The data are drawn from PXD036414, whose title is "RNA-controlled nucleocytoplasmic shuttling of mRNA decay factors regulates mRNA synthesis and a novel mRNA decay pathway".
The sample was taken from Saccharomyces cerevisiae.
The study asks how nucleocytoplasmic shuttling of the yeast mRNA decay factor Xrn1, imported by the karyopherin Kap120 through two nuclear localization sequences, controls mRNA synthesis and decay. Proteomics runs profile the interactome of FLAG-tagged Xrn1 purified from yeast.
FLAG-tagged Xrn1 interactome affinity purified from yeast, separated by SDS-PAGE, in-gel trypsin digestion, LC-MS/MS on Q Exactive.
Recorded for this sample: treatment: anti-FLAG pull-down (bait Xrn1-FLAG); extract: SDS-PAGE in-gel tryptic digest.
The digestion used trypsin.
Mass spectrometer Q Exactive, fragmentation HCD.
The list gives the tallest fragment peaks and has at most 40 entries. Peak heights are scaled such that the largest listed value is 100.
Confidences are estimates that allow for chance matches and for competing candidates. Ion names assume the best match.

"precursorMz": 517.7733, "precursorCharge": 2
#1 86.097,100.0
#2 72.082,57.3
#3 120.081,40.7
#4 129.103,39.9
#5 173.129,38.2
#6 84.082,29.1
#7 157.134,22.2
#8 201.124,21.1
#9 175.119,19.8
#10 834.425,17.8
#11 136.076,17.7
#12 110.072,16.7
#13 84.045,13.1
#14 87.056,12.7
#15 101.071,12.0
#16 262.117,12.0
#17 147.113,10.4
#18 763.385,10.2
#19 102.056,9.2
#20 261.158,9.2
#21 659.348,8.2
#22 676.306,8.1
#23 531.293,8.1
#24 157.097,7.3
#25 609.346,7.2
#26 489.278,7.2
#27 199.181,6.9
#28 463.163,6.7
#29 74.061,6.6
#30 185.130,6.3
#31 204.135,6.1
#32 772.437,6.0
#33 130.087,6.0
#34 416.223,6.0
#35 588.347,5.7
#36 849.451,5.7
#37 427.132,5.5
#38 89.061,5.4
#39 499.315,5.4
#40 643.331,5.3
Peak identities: 175.119 [y1] | 763.385 [y6] | 834.425 [y7] | 201.124 [b2] | 173.129 [a2] | 157.134 [int LA-CO] | 185.130 [int LA] | 262.117 [int NF] | 72.082 [V immonium] | 86.097 [L/I immonium] | 87.056 [N immonium] | 120.081 [F immonium]
Ranking:
* SLANNFNVR	0.65